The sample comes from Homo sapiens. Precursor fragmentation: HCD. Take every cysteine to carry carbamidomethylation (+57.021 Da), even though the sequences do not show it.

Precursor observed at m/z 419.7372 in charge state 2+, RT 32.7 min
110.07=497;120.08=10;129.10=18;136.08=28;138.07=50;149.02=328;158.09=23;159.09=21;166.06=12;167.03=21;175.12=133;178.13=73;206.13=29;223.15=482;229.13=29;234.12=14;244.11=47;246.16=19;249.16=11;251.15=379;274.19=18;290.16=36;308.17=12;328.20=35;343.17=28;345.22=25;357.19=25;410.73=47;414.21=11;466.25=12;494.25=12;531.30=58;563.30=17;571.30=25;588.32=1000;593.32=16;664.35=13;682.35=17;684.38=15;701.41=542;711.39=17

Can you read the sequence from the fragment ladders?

The neutral mass of the precursor (m/z 419.7372, 2+) is 837.460 Da.

Take water plus a proton (19.018) as the start and read the y series from the C-terminus:
y1 175.12: +156.10 = R
y2 246.16: +71.04 = A
y3 345.22: +99.06 = V
y4 531.30: +186.08 = W
y5 588.32: +57.02 = G
y6 701.41: +113.09 = L/I
From the last y ion to the intact peptide (MH+): 137.06 = H

b series, read from the N-terminus, beginning at a proton (1.007):
b2 251.15: +250.14 = a gap consistent with H + L/I
b3 308.17: +57.02 = G
b4 494.25: +186.08 = W
b5 593.32: +99.07 = V
b6 664.35: +71.03 = A
MH+ less water exceeds the last b ion by 156.11, corresponding to R

Peptide match HLGWVAR; calc. mass 837.461 Da. Caveat: nothing in these steps tells L from I.

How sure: 0.99
Fragment matches:
y1	175.12
y2	246.16
y3	345.22
y4	531.30
y5	588.32
y6	701.41
b2	251.15
b3	308.17
b4	494.25
b5	593.32
b6	664.35
y1-NH3	158.09
y2-NH3	229.13
y3-NH3	328.20
y5-NH3	571.30
y6-NH3	684.38
b3-H2O	290.16
a2	223.15
a4	466.25
prec-H2O++	410.73
GW internal	244.11
GWV internal	343.17
LGW internal	357.19
GWVA internal	414.21
H immonium	110.07
W immonium	159.09